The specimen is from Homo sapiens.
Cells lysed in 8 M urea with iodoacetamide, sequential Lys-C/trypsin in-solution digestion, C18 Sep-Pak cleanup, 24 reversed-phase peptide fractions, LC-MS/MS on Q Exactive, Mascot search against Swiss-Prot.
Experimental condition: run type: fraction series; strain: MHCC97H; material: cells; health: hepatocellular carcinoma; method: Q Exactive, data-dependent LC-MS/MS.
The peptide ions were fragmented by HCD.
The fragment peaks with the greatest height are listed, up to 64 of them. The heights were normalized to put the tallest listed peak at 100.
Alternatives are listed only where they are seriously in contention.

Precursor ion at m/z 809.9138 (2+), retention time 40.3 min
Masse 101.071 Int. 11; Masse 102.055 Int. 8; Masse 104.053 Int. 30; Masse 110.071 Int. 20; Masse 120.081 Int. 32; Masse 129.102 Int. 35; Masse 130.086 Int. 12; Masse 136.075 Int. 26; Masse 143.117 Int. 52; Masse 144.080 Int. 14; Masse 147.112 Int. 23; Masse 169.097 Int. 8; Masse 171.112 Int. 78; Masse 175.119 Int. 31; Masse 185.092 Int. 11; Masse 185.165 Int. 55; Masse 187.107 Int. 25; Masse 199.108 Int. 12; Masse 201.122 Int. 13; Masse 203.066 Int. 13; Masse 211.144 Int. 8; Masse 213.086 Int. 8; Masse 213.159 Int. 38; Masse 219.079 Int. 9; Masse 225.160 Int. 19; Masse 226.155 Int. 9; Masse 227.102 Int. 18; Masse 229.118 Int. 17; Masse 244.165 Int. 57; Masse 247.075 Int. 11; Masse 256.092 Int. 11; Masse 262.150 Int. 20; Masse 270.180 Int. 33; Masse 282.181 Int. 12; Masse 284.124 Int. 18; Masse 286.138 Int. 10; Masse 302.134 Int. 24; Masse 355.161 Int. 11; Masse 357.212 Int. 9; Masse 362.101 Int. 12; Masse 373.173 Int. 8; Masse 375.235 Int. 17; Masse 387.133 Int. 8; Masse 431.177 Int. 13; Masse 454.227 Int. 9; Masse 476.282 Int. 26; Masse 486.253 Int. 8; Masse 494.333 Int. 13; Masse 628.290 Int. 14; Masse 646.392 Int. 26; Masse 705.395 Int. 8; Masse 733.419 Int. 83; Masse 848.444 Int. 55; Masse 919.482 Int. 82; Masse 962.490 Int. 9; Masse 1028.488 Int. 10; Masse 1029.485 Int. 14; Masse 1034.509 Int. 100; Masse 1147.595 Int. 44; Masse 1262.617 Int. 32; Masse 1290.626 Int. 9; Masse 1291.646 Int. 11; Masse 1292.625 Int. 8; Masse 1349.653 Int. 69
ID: GLVSDLDADSGLTLSR (near certain, 99%)
Modified residues: none; Share of listed intensity explained: 65%; Bonds covered: 13 of 15; Protein: Threonine--tRNA ligase, mitochondrial (TARS2, Q9BW92); Protein positions: 640-655; Species: Homo sapiens; Order taken from the database: G1-L2, G11-L12
Fragment annotation: a2+ = 143.117, VS-H2O internal = 169.097, b2+ = 171.112, y1+ = 175.119, LV-CO internal = 185.165, VS internal = 187.107, LS internal = 201.122, SD internal = 203.066, LV internal = 213.159, DL internal = 229.118, y2+ = 262.150, b3+ = 270.180, VSD-H2O internal = 284.124, VSD internal = 302.134, b4+ = 357.212, DSGL internal = 373.173, y3+ = 375.235, SDLD internal = 431.177, b5-H2O+ = 454.227, y4+ = 476.282, y6+ = 646.392, y7+ = 733.419, y8+ = 848.444, y9+ = 919.482, y10+ = 1034.509, y11+ = 1147.595, y12+ = 1262.617, y13+ = 1349.653